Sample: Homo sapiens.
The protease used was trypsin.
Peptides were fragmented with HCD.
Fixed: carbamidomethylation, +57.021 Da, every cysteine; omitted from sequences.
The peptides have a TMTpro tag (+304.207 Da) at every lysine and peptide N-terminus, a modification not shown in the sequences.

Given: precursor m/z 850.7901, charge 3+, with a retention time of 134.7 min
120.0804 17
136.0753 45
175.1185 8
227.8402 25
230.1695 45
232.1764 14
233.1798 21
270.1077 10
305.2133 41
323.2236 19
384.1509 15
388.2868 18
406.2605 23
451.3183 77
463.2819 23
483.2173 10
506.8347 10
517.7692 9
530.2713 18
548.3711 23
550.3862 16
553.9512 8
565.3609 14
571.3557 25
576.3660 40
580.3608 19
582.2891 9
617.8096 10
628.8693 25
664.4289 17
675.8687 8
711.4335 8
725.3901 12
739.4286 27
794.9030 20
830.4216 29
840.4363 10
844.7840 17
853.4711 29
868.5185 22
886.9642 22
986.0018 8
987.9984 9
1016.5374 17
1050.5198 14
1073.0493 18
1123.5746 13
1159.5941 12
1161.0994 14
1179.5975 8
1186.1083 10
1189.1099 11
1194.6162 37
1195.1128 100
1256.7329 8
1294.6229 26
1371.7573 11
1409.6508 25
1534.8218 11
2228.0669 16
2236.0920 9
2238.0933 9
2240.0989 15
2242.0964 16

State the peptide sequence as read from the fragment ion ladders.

Charge 3+ and m/z 850.7901 put the neutral mass of the precursor at 2549.348 Da.

y ions in order from the C-terminus, measured from water plus a proton (19.018):
y1 451.3183: +432.3005 = K(+304.21)
y2 580.3608: +129.0425 = E
y 1256.7329: +676.3721 = an unresolved gap
y 1371.7573: +115.0244 = D
y 1534.8218: +163.0645 = Y
MH+ exceeds the last y ion by 1015.53, corresponding to an unresolved gap

Stepping through the b ions from the N-terminus, beginning from a proton (1.007):
b1 406.2605: +405.2532 = T with the terminal +304.21
b2 463.2819: +57.0214 = G
b3 576.3660: +113.0841 = L/I
b4 739.4286: +163.0626 = Y
b5 853.4711: +114.0425 = N
b6 1016.5374: +163.0663 = Y
b7 1179.5975: +163.0601 = Y
b8 1294.6229: +115.0254 = D
b9 1409.6508: +115.0279 = D

Given the precursor mass, the b ion at 1409.6508 and the y ion at 580.3608 break bonds that are 561.35 apart: a gap that may be E + K(+304.21) (this step gives no order)

So far the sequence reads TGLYNYYDD<561.35>EK, with masses in place of the unread parts. L = Leu or Ile.

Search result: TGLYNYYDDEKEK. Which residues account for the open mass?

561.35 = EK(tmtpro) (calculated 561.345)
Total: 2549.347 Da calculated, 2549.348 Da from the precursor.

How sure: 99%
Explained peaks:
ion	m/z
y1	451.3183
Imm-Y	136.0753
cleaved tag	305.2133
b3	576.3660
b5	853.4711
b4	739.4286
b8	1294.6229
y4++	571.3557
y5++	628.8693
b9	1409.6508
b1	406.2605
a3	548.3711
b2	463.2819
y2	580.3608
y12++	1073.0493
b6	1016.5374
prec-H2O+++	844.7840
b12++	1050.5198
y7	1534.8218
y6	1371.7573
y8-H2O++	840.4363
y3++	506.8347
y10++	987.9984
a4	711.4335
b7	1179.5975
b11++	986.0018
y5	1256.7329